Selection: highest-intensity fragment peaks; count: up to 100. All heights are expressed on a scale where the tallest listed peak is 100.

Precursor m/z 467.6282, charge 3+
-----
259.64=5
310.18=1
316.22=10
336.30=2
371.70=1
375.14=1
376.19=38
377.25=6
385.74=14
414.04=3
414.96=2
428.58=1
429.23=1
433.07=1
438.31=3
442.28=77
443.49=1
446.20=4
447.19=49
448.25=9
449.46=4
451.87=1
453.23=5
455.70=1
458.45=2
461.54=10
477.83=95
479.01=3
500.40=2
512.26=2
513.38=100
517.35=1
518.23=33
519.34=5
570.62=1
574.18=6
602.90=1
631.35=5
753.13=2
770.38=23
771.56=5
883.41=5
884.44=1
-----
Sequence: (tmt)-C(cam)IAPVLAAK(tmt) (near certain, 99%)
Mods: a TMT 6/10/11-plex tag on the N-terminus, carbamidomethylation on C1 and a TMT 6/10/11-plex tag on K9 | Elemental formula: C58[13C]8H115N13[15N]2O15S | Monoisotopic mass: 1399.8627 Da | Matched intensity: 92% | Precursor neutral mass: 1399.863 Da | Peptide ends: one end was not made by the enzyme | Residues whose order the peaks leave open: C1-A3
Ions assigned:
259.64	y3^2
316.22	y4^2
336.30	b4^2
376.19	y1
377.25	y1 M+1
385.74	b5^2
414.04	y6^2
442.28	b6^2
447.19	y2
448.25	y2 M+1
461.54	precursor-H2O^3
477.83	b7^2
513.38	b8^2
518.23	y3
519.34	y3 M+1
574.18	b3
631.35	y4
770.38	b5
771.56	b5 M+1
883.41	b6
884.44	b6 M+1

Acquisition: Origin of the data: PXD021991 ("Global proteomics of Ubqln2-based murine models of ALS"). Species in the dataset: Homo sapiens and Mus musculus. The proteins were cleaved with trypsin. These are CID spectra. Fragments were measured at unit resolution, so match them within 0.5 m/z.